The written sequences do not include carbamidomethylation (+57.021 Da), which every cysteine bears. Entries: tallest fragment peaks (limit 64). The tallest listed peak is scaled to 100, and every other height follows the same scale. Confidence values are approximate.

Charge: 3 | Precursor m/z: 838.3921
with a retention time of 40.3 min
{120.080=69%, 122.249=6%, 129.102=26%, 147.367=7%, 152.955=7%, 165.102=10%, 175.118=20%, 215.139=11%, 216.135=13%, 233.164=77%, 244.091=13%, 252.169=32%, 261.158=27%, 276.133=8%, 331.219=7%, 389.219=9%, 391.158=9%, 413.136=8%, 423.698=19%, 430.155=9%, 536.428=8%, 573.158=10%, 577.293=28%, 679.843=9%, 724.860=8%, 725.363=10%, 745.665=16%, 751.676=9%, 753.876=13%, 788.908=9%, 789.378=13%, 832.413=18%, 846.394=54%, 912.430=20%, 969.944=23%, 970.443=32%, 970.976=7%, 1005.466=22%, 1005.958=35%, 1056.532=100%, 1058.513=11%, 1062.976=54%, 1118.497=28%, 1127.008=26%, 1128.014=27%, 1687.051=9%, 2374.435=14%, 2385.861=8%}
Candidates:
1. LFQDADCSAFSSKPLPGDSSIDR - 0.99
Mods: only the fixed ones
Molecular formula: C107H165N29O39S
Theoretical neutral mass: 2512.1540 Da
Protein: Nuclear cap-binding protein subunit 1 (ncbp-1, O01763)
Residues: 292-314
Measured neutral mass: 2512.154 Da
Residues the ladder does not order: L1-F2, A9-F10, S11-K13, P14-L15, P16-D18, S19-D22
Peak identities: y10 at 1056.532, a2 at 233.164, F immonium at 120.080, y20++ at 1062.976, y8 at 846.394, y18++ 13C at 970.443, y21-NH3++ at 1118.497, y5 at 577.293, b2 at 261.158, y21++ at 1127.008, y18++ at 969.944, y19++ at 1005.466, y1 at 175.118, y17++ at 912.430, y8++ at 423.698, y16++ at 832.413, QD internal at 244.091, SK internal at 216.135, y21+++ at 751.676, y15++ at 788.908, y13++ at 679.843, QDAD internal at 430.155, FQD internal at 391.158, b3 at 389.219, FQ internal at 276.133

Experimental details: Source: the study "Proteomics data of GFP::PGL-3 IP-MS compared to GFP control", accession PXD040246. The material is from Caenorhabditis elegans. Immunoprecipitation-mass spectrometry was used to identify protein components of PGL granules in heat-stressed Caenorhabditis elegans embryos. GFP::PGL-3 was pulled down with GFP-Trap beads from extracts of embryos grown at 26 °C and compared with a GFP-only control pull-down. Sample details: material: embryos; treatment: heat stress (26 °C); extract: GFP-Trap immunoprecipitation. Digestion protease: trypsin. Note that the data were acquired on Orbitrap Exploris 480 with HCD fragmentation.